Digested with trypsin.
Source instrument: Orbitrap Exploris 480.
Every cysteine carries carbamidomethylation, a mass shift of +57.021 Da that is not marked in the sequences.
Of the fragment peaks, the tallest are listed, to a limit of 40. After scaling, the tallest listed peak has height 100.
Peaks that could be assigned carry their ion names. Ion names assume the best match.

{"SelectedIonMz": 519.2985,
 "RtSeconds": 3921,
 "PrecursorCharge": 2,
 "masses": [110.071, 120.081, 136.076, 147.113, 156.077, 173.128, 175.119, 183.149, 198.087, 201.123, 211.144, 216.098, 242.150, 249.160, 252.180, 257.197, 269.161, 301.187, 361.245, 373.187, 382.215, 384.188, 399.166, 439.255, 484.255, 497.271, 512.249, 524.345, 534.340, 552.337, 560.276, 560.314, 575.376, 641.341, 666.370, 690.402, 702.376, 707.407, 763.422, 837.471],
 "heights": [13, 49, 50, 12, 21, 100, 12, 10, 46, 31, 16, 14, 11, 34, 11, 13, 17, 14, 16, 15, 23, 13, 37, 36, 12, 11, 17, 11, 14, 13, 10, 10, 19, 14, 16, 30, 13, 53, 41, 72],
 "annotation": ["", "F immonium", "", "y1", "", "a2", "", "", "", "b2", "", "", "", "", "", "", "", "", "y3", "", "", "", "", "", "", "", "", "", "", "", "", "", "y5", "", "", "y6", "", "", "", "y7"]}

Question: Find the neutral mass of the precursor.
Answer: Computed: 1036.582 Da. Method: (m/z − 1.00728) × 2.

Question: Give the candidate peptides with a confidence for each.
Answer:
  SLFDTITIK 99%

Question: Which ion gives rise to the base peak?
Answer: Ion: a2. m/z: 173.128. Corresponds to the first 2 residues (SL), charge 1+, minus CO.

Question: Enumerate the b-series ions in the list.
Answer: b2.